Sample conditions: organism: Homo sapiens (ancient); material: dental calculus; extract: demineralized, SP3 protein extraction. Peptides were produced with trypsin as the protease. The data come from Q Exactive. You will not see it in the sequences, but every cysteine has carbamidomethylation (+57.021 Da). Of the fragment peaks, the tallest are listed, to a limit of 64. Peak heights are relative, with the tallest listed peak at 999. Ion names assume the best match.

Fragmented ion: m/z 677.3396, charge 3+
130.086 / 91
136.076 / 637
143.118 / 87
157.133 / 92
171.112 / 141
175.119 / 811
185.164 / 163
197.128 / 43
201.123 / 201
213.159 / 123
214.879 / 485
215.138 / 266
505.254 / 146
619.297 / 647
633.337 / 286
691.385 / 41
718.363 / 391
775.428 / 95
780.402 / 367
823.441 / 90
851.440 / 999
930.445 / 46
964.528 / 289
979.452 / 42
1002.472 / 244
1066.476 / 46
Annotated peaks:
ion	m/z
y1 +R	175.119
y4 +CGI	505.254
y5 +N	619.297
y6 +V	718.363
y8 +NM(+15.99)	979.452
y9 +S	1066.476
b5	633.337
b6 +F	780.402
b7 +A	851.440
b8 +L	964.528
y9-CH4SO	1002.472
a7	823.441
int GI-CO	143.118
int GI	171.112
int LS	201.123
Y immonium	136.076
Sequence: YRVVDFALSNM(+15.99)VNCGIR - confident
Calculated mass: 2028.9874 Da
Precursor mass error: +4.7 ppm
Backbone bonds with an ion: 9 of 16
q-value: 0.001